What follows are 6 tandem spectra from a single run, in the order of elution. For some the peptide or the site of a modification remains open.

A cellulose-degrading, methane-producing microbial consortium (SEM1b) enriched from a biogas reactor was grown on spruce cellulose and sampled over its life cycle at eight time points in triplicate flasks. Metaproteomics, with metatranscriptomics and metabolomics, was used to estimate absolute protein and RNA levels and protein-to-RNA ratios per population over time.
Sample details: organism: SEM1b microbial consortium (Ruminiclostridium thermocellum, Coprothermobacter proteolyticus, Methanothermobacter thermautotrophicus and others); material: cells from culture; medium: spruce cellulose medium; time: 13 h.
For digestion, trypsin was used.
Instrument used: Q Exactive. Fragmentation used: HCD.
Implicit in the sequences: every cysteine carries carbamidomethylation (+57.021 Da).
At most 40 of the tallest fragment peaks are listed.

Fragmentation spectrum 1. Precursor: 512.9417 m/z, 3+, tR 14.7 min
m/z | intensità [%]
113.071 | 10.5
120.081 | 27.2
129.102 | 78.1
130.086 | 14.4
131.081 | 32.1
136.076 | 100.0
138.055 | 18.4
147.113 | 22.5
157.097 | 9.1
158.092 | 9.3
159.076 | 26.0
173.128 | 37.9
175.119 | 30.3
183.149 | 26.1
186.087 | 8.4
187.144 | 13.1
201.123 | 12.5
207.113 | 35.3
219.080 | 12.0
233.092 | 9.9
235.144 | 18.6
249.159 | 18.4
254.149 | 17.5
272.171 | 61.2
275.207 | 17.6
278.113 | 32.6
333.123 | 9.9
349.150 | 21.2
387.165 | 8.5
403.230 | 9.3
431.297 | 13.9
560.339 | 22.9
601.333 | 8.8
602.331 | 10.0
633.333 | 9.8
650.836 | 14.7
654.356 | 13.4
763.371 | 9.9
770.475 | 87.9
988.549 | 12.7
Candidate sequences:
- ASIYNAM[Oxidation]PVE[Methyl]GVKK, 0.30
Neutral mass: 1535.803 Da
Marked peaks:
147.113: y1 +K
275.207: y2 +K
431.297: y4 +GV
770.475: y7 +PVE[Methyl]
988.549: y9 +AM[Oxidation]
633.333: y11++ +YN
159.076: b2 +AS
129.102: y1-H2O
130.086: y1-NH3
601.333: y11-CH4SO++
254.149: b3-H2O
131.081: a2
333.123: internal-NAM[Oxidation]
349.150: internal-YNA
136.076: imm. Y

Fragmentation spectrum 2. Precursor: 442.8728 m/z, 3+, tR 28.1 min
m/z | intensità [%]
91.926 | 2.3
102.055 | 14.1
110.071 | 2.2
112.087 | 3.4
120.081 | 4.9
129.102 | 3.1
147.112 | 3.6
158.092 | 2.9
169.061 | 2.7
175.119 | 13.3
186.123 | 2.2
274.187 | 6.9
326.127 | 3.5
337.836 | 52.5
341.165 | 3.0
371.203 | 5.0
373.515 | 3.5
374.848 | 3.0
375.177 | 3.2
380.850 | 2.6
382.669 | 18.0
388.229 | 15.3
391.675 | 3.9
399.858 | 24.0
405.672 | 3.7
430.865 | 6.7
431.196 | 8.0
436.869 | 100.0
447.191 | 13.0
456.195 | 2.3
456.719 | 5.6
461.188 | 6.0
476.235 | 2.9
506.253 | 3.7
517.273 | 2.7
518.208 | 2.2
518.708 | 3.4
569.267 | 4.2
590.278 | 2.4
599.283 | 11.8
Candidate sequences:
- EGEVLMLENVR with a calcium ion in place of two protons (+37.947 Da) (unlocalised), 0.90
Neutral mass: 1325.597 Da
Marked peaks:
175.119: y1 +R
274.187: y2 +V
388.229: y3 +N
456.719: y7++
506.253: y8++ +V
337.836: y8+++
380.850: y9+++ +E
599.283: y10++ +G
399.858: y10+++
158.092: y1-NH3
371.203: y3-NH3
590.278: y10-H2O++
169.061: b2-H2O
102.055: a1
436.869: p-H2O+++
112.087: imm. R-NH3

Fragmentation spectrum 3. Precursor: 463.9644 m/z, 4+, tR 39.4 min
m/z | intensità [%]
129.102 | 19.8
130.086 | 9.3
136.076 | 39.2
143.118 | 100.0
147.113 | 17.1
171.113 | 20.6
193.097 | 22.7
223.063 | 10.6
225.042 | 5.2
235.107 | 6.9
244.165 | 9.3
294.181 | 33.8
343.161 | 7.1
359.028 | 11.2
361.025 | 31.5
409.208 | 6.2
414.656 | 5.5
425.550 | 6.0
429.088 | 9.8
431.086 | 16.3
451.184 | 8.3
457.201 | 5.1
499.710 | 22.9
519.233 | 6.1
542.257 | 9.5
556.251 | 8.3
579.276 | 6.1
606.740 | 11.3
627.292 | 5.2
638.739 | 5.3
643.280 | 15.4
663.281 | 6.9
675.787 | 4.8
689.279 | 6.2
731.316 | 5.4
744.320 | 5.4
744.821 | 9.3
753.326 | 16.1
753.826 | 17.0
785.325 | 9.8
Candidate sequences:
- GILGYTEEPLVSM[Oxidation]DFK with a calcium ion in place of two protons (+37.947 Da) (unlocalised), 0.40
Neutral mass: 1851.828 Da
Marked peaks:
147.113: y1 +K
294.181: y2 +F
409.208: y3 +D
643.280: y5 +SM[Oxidation]
785.325: y13++
171.113: b2 +GI
129.102: y1-H2O
130.086: y1-NH3
579.276: y5-CH4SO
753.326: y13-CH4SO++
143.118: a2
136.076: imm. Y
753.826: y13-CH4SO++ isotope

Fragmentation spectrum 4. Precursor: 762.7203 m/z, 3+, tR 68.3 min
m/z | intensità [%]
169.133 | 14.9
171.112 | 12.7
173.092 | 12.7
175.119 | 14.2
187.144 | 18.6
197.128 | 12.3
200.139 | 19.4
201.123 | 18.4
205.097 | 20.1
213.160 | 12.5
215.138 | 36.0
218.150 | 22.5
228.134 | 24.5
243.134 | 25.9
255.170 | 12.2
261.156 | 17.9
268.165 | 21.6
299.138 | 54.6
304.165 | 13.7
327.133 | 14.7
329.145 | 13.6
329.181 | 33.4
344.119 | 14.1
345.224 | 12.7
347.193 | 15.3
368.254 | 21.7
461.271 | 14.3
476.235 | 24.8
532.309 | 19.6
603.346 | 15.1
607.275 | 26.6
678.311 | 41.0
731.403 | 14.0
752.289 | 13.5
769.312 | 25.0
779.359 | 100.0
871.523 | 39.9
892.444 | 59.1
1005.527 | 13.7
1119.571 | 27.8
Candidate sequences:
- YYNN[Deamidated]NVIATLNLLTAMEEAK, 0.45
- YYN[Deamidated]NNVIATLNLLTAMEEAK, 0.35
- YYNNN[Deamidated]VIATLNLLTAMEEAK, 0.15
These differ only in where the modification sits.
Neutral mass: 2285.139 Da
Marked peaks (first sequence):
218.150: y2 +AK
347.193: y3 +E
476.235: y4 +E
607.275: y5 +M
678.311: y6 +A
779.359: y7 +T
892.444: y8 +L
1005.527: y9 +L
1119.571: y10 +N
327.133: b2 +YY
769.312: b6
200.139: y2-H2O
201.123: y2-NH3
329.181: y3-H2O
752.289: b6-NH3
299.138: a2
173.092: internal-AT
187.144: internal-TL-CO
197.128: internal-TL-H2O
213.160: internal-VI
215.138: internal-TL
228.134: internal-LN
329.145: internal-N[Deamidated]NV
344.119: internal-NN[Deamidated]N

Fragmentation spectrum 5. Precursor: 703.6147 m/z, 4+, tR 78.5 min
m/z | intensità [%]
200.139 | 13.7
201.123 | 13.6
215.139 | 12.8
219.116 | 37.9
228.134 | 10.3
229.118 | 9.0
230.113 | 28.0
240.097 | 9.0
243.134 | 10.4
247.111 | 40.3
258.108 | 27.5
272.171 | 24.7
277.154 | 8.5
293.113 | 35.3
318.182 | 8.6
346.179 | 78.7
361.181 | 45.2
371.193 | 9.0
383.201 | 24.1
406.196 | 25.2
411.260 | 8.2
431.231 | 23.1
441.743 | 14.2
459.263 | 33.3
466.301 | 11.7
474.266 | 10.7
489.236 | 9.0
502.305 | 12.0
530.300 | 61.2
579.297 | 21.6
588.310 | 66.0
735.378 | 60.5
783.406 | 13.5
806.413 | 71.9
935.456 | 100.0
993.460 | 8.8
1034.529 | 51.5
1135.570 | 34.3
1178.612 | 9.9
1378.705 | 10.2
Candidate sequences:
- M[Oxidation]VVLAPSSVQELYELTVEAFNIADR selected as M+1, 0.99
Monoisotopic mass: 2809.4208 Da
Explained intensity: 86%
Bonds covered: 12 of 24
Neutral mass: 2810.430 Da (M+1 peak)
Marked peaks:
361.181: y3 +ADR
474.266: y4 +I
588.310: y5 +N
735.378: y6 +F
806.413: y7 +A
935.456: y8 +E
1034.529: y9 +V
1135.570: y10 +T
247.111: b2 +M[Oxidation]V
346.179: b3 +V
459.263: b4 +L
530.300: b5 +A
466.301: b5-CH4SO
783.406: b8-H2O
219.116: a2
318.182: a3
502.305: a5
200.139: internal-VQ-CO
201.123: internal-TV
215.139: internal-LT
228.134: internal-VQ
229.118: internal-VE
230.113: internal-QE-CO
240.097: internal-QE-H2O
243.134: internal-EL
258.108: internal-QE
277.154: internal-LY
293.113: internal-YE
371.193: internal-QEL
406.196: internal-ELY

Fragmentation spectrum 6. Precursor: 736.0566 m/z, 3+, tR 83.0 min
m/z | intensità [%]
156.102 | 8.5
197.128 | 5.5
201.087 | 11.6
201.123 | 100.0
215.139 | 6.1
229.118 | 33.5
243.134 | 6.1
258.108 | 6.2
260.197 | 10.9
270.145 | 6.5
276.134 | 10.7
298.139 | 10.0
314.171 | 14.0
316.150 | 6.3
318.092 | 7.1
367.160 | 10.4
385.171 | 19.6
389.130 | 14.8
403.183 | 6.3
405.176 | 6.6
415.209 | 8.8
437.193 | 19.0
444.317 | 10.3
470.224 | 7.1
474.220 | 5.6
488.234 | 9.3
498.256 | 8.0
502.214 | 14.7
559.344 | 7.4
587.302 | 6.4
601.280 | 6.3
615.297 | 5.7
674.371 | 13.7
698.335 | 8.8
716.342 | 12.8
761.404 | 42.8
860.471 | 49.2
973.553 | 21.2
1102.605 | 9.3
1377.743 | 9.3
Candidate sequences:
- DISSIAEIFQQ[Deamidated]IVSDDALIK, 0.65
- DISSIAEIFQ[Deamidated]QIVSDDALIK, 0.20
- DISSIAEIFQQIVSDDALIK selected as M+1, 0.10
Neutral mass: 2205.148 Da
Marked peaks (first sequence):
260.197: y2 +IK
444.317: y4 +AL
559.344: y5 +D
674.371: y6 +D
761.404: y7 +S
860.471: y8 +V
973.553: y9 +I
1102.605: y10 +Q[Deamidated]
229.118: b2 +DI
316.150: b3 +S
403.183: b4 +S
587.302: b6 +IA
716.342: b7 +E
298.139: b3-H2O
385.171: b4-H2O
498.256: b5-H2O
698.335: b7-H2O
201.123: a2
201.087: internal-AE
215.139: internal-EI-CO
243.134: internal-EI
258.108: internal-QQ[Deamidated]
276.134: internal-FQ
314.171: internal-IAE
318.092: internal-SDD
389.130: internal-SDDA
405.176: internal-FQQ[Deamidated]